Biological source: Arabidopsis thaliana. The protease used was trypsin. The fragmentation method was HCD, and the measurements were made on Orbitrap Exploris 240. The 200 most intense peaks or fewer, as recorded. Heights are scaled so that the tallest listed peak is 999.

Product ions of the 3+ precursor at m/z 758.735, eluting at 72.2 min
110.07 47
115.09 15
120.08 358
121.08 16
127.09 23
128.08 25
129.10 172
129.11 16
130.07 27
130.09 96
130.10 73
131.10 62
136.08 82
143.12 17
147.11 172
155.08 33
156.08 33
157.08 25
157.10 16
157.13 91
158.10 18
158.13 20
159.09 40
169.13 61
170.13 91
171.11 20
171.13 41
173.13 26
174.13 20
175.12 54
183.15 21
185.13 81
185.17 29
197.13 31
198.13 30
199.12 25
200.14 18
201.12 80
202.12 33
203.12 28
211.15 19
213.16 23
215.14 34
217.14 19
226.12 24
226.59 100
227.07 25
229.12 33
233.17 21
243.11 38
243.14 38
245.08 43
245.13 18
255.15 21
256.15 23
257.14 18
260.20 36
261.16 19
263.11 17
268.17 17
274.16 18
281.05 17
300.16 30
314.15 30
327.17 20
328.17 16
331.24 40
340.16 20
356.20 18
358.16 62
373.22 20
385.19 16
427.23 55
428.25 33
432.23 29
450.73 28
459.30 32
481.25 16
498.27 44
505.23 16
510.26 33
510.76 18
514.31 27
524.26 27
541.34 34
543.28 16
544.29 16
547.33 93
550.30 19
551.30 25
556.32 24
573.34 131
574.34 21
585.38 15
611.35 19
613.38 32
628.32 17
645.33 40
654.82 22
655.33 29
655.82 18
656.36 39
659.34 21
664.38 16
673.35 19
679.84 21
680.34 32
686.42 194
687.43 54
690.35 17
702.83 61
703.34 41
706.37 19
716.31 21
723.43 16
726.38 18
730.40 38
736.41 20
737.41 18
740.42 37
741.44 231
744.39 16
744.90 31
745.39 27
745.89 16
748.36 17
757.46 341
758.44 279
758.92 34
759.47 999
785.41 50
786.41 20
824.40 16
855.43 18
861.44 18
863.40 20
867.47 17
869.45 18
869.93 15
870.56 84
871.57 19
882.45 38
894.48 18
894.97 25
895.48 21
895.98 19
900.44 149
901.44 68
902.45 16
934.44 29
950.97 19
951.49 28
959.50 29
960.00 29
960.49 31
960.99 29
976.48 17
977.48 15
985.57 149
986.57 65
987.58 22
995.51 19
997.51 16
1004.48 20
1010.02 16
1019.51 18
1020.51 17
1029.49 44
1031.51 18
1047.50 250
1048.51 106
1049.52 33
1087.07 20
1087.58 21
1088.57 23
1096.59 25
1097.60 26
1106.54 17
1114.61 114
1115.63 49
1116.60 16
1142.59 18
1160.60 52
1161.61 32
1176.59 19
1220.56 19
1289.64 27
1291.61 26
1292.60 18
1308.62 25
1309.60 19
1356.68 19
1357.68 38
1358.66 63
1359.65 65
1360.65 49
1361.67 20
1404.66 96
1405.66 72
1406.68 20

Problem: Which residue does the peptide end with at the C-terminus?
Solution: Lysine, i.e. K.

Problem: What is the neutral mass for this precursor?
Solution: Neutral mass: 2273.183 Da; formula: (m/z − 1.00728) × 3.

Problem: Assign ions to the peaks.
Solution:
120.08 F immonium
129.10 y(1)-H2O
130.09 y(1)-NH3
147.11 y(1)
157.13 a(2)
185.13 b(2)
201.12 internal LD-CO
215.14 internal LE-CO
227.07 internal DE-H2O
229.12 internal LD
233.17 internal FL-CO
243.11 internal NQ
243.14 internal LE
245.08 internal DE
260.20 y(2)
261.16 internal FL
263.11 internal DF
300.16 b(3)
314.15 internal NQA
331.24 y(3)
358.16 internal LDE
427.23 internal ALNQ
428.25 b(4)
450.73 b(8)++
459.30 y(4)
505.23 internal EDFL
524.26 b(9)++
541.34 b(5)
556.32 y(5)-NH3
573.34 y(5)
574.34 y(5) 13C
645.33 b(11)++
656.36 b(6)
686.42 y(6)
687.43 y(6) 13C
702.83 b(12)++
736.41 y(13)-H2O++
785.41 b(7)
786.41 b(7) 13C
870.56 y(8)
871.57 y(8) 13C
900.44 b(8)
901.44 b(8) 13C
902.45 b(8) 13C2
985.57 y(9)
986.57 y(9) 13C
987.58 y(9) 13C2
1019.51 a(9)
1020.51 a(9) 13C
1029.49 b(9)-H2O
1047.50 b(9)
1048.51 b(9) 13C
1049.52 b(9) 13C2
1096.59 y(10)-H2O
1097.60 y(10)-NH3
1114.61 y(10)
1142.59 b(10)-H2O
1160.60 b(10)
1289.64 b(11)
1404.66 b(12)
1405.66 b(12) 13C

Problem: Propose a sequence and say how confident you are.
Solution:
* IADKLDEDFLEDIALNQAIK (99%)

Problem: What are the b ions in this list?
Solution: b2, b3, b4, b5, b6, b7, b8, b9, b10, b11 and b12.

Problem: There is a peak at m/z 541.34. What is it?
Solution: m/z 541.34 is assigned as b(5), that is, the first 5 residues (IADKL), charge 1+.